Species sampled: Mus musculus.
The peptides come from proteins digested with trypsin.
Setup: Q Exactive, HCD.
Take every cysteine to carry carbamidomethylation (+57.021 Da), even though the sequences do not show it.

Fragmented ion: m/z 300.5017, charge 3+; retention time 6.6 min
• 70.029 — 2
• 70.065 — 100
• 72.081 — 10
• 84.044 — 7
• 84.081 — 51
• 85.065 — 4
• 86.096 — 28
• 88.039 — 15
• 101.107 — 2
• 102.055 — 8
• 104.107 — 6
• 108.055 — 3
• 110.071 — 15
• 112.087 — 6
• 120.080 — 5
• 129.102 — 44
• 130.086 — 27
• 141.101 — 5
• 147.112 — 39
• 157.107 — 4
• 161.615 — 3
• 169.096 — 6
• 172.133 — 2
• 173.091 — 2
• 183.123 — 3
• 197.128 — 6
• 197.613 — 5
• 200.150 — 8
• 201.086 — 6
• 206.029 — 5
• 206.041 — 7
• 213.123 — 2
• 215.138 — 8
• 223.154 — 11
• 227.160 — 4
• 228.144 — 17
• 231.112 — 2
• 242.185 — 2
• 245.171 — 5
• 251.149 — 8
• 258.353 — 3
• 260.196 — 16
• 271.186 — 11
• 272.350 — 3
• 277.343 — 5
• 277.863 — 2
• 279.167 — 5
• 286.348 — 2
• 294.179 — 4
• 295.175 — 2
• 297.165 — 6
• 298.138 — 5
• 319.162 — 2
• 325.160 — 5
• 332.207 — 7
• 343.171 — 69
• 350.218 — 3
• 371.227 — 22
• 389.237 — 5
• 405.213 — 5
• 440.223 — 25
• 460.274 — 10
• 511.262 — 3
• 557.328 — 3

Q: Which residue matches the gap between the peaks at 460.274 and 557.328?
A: Observed difference: 97.054. Matching residue: proline (P). Residue mass: 97.053.

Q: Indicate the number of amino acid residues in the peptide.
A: It has 8 residues.

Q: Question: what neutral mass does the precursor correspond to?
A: 898.483 Da, the result of (m/z minus 1.00728) times 3.

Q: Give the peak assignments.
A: y1 +K at 147.112, y2 +L at 260.196, y3 +E at 389.237, y4 +A at 460.274, y5 +P at 557.328, y5^2 at 279.167, b2 +RA at 228.144, b3 +D at 343.171, b4 +P at 440.223, b5 +A at 511.262, y1-H2O at 129.102, y1-NH3 at 130.086, y2-H2O at 242.185, y3-H2O at 371.227, b3-H2O at 325.160, a2 at 200.150, internal-PA-CO at 141.101, internal-PA at 169.096, internal-AE-CO at 173.091, internal-AE at 201.086, internal-PAE at 298.138, imm P at 70.065, imm E-H2O at 84.044, imm K-NH3 at 84.081, imm L/I at 86.096, imm D at 88.039, imm K at 101.107, imm E at 102.055, imm R-NH3 at 112.087

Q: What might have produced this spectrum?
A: RADPAELK
Est. probability: 99%

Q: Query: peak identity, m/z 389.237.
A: The peak at m/z 389.237 is the ion y3, which here means the last 3 residues (ELK), charge 1+.